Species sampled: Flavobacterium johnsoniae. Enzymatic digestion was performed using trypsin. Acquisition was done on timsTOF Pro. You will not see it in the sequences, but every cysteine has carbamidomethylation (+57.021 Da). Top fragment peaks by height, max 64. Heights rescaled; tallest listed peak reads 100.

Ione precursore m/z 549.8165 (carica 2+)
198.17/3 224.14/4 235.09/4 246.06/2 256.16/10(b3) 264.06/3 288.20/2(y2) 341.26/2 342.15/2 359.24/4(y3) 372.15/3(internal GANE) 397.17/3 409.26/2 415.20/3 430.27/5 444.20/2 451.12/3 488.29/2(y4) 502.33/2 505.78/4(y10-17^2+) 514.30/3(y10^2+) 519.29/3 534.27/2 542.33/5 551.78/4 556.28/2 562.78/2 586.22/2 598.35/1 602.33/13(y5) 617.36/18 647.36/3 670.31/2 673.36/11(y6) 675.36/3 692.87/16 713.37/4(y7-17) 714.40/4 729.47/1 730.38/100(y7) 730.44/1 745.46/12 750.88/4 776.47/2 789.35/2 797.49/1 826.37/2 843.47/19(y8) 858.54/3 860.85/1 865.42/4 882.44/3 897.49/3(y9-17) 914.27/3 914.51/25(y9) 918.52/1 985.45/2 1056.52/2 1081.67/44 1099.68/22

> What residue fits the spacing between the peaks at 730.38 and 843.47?
Here the gap is 113.09, a match for leucine or isoleucine (L/I) with its residue mass of 113.08.

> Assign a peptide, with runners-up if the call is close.
ALAIGANEAIR, probability 99%

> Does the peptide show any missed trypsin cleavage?
Zero missed sites.